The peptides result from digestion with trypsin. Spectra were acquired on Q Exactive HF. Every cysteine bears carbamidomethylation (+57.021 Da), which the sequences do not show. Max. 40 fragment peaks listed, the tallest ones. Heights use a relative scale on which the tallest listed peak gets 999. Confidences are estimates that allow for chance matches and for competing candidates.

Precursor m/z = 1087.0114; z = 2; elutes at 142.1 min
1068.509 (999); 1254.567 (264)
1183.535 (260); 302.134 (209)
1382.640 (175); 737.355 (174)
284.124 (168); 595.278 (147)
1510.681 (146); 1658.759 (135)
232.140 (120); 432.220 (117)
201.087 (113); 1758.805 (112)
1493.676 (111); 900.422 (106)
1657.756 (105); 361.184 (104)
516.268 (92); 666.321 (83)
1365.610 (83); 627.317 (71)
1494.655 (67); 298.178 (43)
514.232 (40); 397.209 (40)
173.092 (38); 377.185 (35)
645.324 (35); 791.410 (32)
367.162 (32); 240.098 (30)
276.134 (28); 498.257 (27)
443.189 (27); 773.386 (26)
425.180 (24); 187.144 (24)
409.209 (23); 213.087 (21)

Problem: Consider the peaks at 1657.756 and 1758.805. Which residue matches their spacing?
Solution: The peaks are 101.049 apart, matching threonine (T) with residue mass 101.048.

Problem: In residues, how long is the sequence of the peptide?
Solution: It contains 20 residues.

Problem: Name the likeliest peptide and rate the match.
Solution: AETLTFQQADPAYAAYAEGR
Probability correct: 0.99

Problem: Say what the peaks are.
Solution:
a2	173.092
b2	201.087
int(DP)	213.087
y2	232.140
int(FQ)	276.134
b3-H2O	284.124
b3	302.134
y3	361.184
b4-H2O	397.209
y4	432.220
int(QQAD)	443.189
b5-H2O	498.257
b5	516.268
y5	595.278
b6-H2O	645.324
y6	666.321
y7	737.355
b7-H2O	773.386
y8	900.422
y10	1068.509
y11	1183.535
y12	1254.567
y13-NH3	1365.610
y13	1382.640
y14-NH3	1493.676
y14	1510.681
y15	1657.756
y15 iso1	1658.759
y16	1758.805

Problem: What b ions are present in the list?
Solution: b2, b3 and b5.

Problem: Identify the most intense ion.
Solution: Identity of m/z 1068.509: y10 - the last 10 residues (PAYAAYAEGR), charge 1+.

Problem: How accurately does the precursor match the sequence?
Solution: With a calculated m/z of 1087.0135, the error comes to -1.9 ppm.

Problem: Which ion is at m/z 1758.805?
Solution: The peak at m/z 1758.805 is assigned to y16, which represents the last 16 residues (TFQQADPAYAAYAEGR), charge 1+.